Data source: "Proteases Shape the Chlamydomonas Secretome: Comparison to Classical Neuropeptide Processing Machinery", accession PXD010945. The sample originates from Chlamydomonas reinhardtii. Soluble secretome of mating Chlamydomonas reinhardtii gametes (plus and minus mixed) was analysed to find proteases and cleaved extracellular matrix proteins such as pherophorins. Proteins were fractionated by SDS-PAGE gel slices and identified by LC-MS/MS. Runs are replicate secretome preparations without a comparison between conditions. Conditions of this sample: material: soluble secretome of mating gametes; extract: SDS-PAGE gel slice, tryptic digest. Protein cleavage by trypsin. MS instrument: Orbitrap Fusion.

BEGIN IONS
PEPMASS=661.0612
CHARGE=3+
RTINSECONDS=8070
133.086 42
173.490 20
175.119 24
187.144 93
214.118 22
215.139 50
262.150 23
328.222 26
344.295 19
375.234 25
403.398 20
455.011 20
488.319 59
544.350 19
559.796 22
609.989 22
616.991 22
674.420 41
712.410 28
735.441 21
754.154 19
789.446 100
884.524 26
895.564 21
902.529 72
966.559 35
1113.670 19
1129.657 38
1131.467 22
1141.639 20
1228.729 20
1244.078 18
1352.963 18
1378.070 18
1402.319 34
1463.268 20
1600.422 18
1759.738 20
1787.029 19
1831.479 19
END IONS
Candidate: TILAGPTVVNIIDSVLLSR
Probability: 0.99
Mods: none; Monoisotopic mass: 1980.1619 Da; Precursor error: -0.1 ppm; Share of listed intensity explained: 57%; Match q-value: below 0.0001; Species: Chlamydomonas reinhardtii; Measured neutral mass: 1980.162 Da; Order taken from the database: T1-I2, A4-V8, S14-V15
Interpreted peaks: y7 789.446 | a2 187.144 | y8 902.529 | y4 488.319 | b2 215.139 | y6 674.420 | y10 1129.657 | b10 966.559 | b3 328.222 | y8-H2O 884.524 | y3 375.234 | y1 175.119 | y2 262.150 | internal VN 214.118 | b8-H2O 735.441 | y11 1228.729